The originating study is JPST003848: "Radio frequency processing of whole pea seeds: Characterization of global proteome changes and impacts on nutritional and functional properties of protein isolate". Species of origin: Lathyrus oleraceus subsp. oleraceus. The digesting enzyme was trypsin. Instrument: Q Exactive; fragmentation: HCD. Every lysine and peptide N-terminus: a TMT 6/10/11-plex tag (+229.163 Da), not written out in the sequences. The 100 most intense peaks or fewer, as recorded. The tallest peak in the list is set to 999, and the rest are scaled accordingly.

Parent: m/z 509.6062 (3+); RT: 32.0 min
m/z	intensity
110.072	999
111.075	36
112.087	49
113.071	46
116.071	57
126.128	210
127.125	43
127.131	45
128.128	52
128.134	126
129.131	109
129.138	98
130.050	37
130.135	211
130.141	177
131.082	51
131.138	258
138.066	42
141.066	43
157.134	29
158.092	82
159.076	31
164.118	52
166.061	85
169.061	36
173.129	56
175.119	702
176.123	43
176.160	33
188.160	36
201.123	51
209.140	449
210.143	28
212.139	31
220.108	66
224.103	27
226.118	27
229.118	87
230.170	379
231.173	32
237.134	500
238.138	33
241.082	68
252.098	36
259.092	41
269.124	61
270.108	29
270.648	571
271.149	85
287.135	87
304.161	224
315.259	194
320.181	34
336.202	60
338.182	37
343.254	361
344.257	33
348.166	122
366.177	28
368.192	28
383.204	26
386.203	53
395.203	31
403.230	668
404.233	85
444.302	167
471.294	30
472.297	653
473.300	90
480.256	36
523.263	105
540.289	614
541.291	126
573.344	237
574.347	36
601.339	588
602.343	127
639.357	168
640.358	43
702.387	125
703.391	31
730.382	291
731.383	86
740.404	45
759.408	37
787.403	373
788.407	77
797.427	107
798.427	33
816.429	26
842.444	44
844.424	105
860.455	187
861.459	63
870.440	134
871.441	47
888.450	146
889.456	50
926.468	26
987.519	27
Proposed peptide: LEEEGTVHVER (99%)
Modified residues: only the fixed ones; Elemental formula: C62[13C]4H108N17[15N]O23; Precursor mass error: +1.9 ppm; Matched intensity: 92%; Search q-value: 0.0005; Organism: Pisum sativum; Residues the ladder does not order: none
Peak labels:
175.119	y1+
304.161	y2+
403.230	y3+
540.289	y4+
270.648	y4++
639.357	y5+
320.181	y5++
740.404	y6+
797.427	y7+
926.468	y8+
343.254	b1+
472.297	b2+
601.339	b3+
730.382	b4+
787.403	b5+
888.450	b6+
987.519	b7+
158.092	y1-NH3+
287.135	y2-NH3+
386.203	y3-NH3+
523.263	y4-NH3+
870.440	b6-H2O+
315.259	a1+
444.302	a2+
573.344	a3+
702.387	a4+
759.408	a5+
860.455	a6+
131.082	int GT-CO
141.066	int GT-H2O
159.076	int GT
173.129	int TV-CO
201.123	int TV
209.140	int VH-CO
229.118	int VE
237.134	int VH
241.082	int EE-H2O
259.092	int EE
336.202	int VHV
338.182	int TVH
348.166	int HVE-H2O
366.177	int HVE
395.203	int GTVH
110.072	immonium H
112.087	immonium R-NH3
230.170	tag ion
126.128	tag reporter
127.125	tag reporter
127.131	tag reporter
128.128	tag reporter
128.134	tag reporter
129.131	tag reporter
129.138	tag reporter
130.135	tag reporter
130.141	tag reporter
131.138	tag reporter
111.075	immonium H M+1
176.123	y1+ M+1
210.143	int VH-CO M+1
231.173	tag ion M+1
238.138	int VH M+1
271.149	y4++ M+1
344.257	b1+ M+1
404.233	y3+ M+1
473.300	b2+ M+1
541.291	y4+ M+1
574.347	a3+ M+1
602.343	b3+ M+1
640.358	y5+ M+1
703.391	a4+ M+1
731.383	b4+ M+1
788.407	b5+ M+1
798.427	y7+ M+1
861.459	a6+ M+1
871.441	b6-H2O+ M+1
889.456	b6+ M+1